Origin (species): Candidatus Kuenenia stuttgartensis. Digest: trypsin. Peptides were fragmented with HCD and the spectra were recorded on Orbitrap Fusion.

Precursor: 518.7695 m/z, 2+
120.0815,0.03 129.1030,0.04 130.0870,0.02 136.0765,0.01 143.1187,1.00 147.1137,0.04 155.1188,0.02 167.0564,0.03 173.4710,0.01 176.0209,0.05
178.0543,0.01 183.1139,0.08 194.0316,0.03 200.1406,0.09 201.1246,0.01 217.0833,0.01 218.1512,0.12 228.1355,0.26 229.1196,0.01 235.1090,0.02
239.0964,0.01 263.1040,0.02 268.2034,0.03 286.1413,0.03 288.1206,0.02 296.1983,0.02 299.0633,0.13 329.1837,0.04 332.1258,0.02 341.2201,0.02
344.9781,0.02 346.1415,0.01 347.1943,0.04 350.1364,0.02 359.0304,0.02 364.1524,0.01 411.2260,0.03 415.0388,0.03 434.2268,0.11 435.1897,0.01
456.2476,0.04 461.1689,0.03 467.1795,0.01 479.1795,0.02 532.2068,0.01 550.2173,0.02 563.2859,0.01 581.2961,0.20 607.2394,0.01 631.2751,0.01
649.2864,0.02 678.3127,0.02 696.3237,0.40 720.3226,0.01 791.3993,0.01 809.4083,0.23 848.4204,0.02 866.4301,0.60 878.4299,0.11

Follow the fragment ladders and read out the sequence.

For precursor m/z 518.7695 and charge 2+: neutral mass 1035.524 Da.

For the y series, read from the C-terminus and start from water plus a proton (19.018):
y1 147.1137: +128.0959 = K
y2 218.1512: +71.0375 = A
y3 347.1943: +129.0431 = E
y4 434.2268: +87.0325 = S
y5 581.2961: +147.0693 = F
y6 696.3237: +115.0276 = D
y7 809.4083: +113.0846 = L/I
y8 866.4301: +57.0218 = G
Gap from the last y ion to MH+: 170.10 = L/I with the terminal +57.02

We read the b series from the N-terminus, starting from a proton (1.007):
b2 228.1355: +227.1282 = perhaps A + R, or L/I + N, or Q + V (order unknown)
b3 341.2201: +113.0846 = L/I
b4 456.2476: +115.0275 = D

Sequence matched: [+57.0215]-LGIDFSEAK (theoretical mass 1035.524 Da). The ladders do not distinguish L from I.

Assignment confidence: 0.85
Fragment ions: imm F at 120.0815 | y1-H2O+ at 129.1030 | y1-NH3+ at 130.0870 | a1+ at 143.1187 | y1+ at 147.1137 | a2+ at 200.1406 | y2-NH3+ at 201.1246 | SE internal at 217.0833 | y2+ at 218.1512 | b2+ at 228.1355 | ID internal at 229.1196 | FS internal at 235.1090 | DF internal at 263.1040 | GID internal at 286.1413 | SEA internal at 288.1206 | y3-H2O+ at 329.1837 | DFS-H2O internal at 332.1258 | b3+ at 341.2201 | FSE-H2O internal at 346.1415 | y3+ at 347.1943 | DFS internal at 350.1364 | FSE internal at 364.1524 | y4+ at 434.2268 | FSEA internal at 435.1897 | b4+ at 456.2476 | DFSE internal at 479.1795 | y5-H2O+ at 563.2859 | y5+ at 581.2961 | y6-H2O+ at 678.3127 | y6+ at 696.3237 | y7-H2O+ at 791.3993 | y7+ at 809.4083 | y8-H2O+ at 848.4204 | y8+ at 866.4301